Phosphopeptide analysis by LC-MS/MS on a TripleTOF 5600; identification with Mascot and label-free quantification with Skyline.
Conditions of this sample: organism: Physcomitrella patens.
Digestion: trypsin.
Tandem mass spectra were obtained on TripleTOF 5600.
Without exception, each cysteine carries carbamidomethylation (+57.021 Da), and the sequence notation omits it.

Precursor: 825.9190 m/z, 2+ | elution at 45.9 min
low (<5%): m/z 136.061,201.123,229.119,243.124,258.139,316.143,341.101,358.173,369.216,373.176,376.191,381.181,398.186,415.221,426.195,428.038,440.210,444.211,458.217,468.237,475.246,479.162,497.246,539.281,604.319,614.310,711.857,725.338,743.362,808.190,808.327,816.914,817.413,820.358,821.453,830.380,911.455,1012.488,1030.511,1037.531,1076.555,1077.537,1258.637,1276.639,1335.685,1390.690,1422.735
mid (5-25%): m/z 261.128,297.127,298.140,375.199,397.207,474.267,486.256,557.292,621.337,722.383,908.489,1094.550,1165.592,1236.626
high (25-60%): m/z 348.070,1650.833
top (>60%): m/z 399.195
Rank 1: DISVAAGESVTFVNNK
Match confidence: 0.99
Modified residues: none
Calculated mass: 1649.8261 Da
Error: -1.6 ppm
Bond coverage: 13 of 15
Peak annotations:
a2: 201.123
b2: 229.119
b3-H2O: 298.140
y3-NH3: 358.173
y3: 375.199
b4-H2O: 397.207
b4: 415.221
b5-H2O: 468.237
y4: 474.267
b5: 486.256
b6-H2O: 539.281
b6: 557.292
y5-NH3: 604.319
b7: 614.310
y5: 621.337
y14++: 711.857
y6: 722.383
b8-H2O: 725.338
b8: 743.362
precursor-H2O++: 816.914
precursor-NH3++: 817.413
y7: 821.453
b9: 830.380
y8: 908.489
b10-H2O: 911.455
b11-H2O: 1012.488
b11: 1030.511
y9: 1037.531
y10-H2O: 1076.555
y10-NH3: 1077.537
y10: 1094.550
y11: 1165.592
y12: 1236.626
b13-H2O: 1258.637
b13: 1276.639
y13: 1335.685
b14: 1390.690
y14: 1422.735
precursor: 1650.833